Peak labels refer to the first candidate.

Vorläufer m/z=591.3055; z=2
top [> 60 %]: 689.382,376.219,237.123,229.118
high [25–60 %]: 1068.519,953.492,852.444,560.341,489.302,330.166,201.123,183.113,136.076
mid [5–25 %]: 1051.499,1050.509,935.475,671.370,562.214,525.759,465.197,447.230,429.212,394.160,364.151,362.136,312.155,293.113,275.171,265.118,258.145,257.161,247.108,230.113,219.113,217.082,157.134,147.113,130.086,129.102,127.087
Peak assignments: 147.113 [y1 +K], 275.171 [y2 +Q], 376.219 [y3 +T], 489.302 [y4 +L], 560.341 [y5 +A], 689.382 [y6 +E], 852.444 [y7 +Y], 953.492 [y8 +T], 1068.519 [y9 +D], 229.118 [b2 +LD], 330.166 [b3 +T], 129.102 [y1-H2O], 130.086 [y1-NH3], 257.161 [y2-H2O], 258.145 [y2-NH3], 671.370 [y6-H2O], 935.475 [y8-H2O], 1050.509 [y9-H2O], 1051.499 [y9-NH3], 525.759 [y9-H2O++], 312.155 [b3-H2O], 201.123 [a2], 217.082 [internal DT], 230.113 [internal TQ], 237.123 [internal TY-CO], 247.108 [internal TY-H2O], 265.118 [internal TY], 293.113 [internal YE], 364.151 [internal YEA], 394.160 [internal TYE], 465.197 [internal TYEA], 136.076 [Imm-Y]
Likeliest peptide: LDTYEALTQK (high, 99%)
Modifications: none; Theoretical neutral mass: 1180.5976 Da; Share of listed intensity explained: 90%; Bond coverage: 9 of 9; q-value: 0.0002; Source protein: Transferrin receptor protein 1 (Tfrc, Q62351); Position in protein: 573-582; Residues whose order the peaks leave open: none

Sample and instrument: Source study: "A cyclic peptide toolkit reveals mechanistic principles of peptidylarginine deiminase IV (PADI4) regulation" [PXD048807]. Taxonomy: Mus musculus. Conditions of this sample: strain: E14 mouse embryonic stem cells; material: cell lysate; genotype: stable expression of human PADI4; extract: cyclic peptide pull-down. Proteins were digested with trypsin. Fragmentation: HCD; instrument: Q Exactive.